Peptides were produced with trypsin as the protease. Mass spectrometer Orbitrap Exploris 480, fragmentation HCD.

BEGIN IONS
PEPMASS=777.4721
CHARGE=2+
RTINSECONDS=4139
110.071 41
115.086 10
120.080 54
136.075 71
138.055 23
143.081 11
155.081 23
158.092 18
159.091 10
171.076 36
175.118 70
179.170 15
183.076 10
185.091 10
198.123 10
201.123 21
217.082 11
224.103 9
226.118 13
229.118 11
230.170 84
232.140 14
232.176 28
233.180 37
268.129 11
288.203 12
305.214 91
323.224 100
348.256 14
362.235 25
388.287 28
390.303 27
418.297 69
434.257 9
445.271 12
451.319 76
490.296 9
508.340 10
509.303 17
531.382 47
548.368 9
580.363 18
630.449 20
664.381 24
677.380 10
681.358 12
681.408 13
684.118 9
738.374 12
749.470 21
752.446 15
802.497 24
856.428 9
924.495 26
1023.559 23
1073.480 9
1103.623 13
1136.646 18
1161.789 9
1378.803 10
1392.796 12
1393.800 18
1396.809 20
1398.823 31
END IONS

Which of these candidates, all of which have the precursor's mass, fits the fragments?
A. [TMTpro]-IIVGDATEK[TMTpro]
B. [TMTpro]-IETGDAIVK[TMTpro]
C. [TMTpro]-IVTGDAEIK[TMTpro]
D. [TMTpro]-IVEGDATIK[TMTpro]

A: [TMTpro]-IIVGDATEK[TMTpro]. Matched b and y ions by option: 12 for A, 4 for B, 4 for C and 4 for D.

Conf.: very strong
Identified fragments:
305.214	whole tag
451.319	y1
418.297	b1
531.382	b2
390.303	a1
924.495	y6
802.497	b5
664.381	y3-NH3
1023.559	y7
630.449	b3
1136.646	y8
580.363	y2
752.446	y4
1103.623	b8
681.408	y3